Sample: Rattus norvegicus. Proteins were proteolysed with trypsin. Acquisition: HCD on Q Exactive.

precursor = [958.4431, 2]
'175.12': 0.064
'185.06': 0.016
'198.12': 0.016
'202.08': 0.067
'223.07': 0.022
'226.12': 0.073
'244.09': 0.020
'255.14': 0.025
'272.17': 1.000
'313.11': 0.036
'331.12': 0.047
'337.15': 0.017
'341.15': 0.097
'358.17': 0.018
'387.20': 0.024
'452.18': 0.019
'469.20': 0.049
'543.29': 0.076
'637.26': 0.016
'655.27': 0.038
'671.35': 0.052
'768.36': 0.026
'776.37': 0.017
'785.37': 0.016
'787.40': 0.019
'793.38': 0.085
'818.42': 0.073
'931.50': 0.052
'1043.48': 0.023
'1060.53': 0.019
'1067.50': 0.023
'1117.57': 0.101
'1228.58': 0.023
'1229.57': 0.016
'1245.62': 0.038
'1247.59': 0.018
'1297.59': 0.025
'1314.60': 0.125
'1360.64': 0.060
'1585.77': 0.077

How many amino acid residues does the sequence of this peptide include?
Residue count: 17.

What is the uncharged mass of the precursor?
(m/z − 1.00728) × 2 = 1914.872 Da.

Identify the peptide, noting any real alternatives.
  NSEPQDQGELFQGVDPR, 99%

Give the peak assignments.
y1+ (175.12); b2-NH3+ (185.06); internal-PQ-CO (198.12); b2+ (202.08); internal-PQ (226.12); internal-QD (244.09); y2-NH3+ (255.14); y2+ (272.17); b3-H2O+ (313.11); b3+ (331.12); internal-PQD (341.15); y3+ (387.20); internal-PQDQ (469.20); y5+ (543.29); internal-PQDQGE (655.27); y6+ (671.35); y14++ (793.38); y7+ (818.42); y8+ (931.50); y9+ (1060.53); y10+ (1117.57); y11-NH3+ (1228.58); y11+ (1245.62); y12+ (1360.64); y14+ (1585.77)

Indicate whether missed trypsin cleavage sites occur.
Count: 0.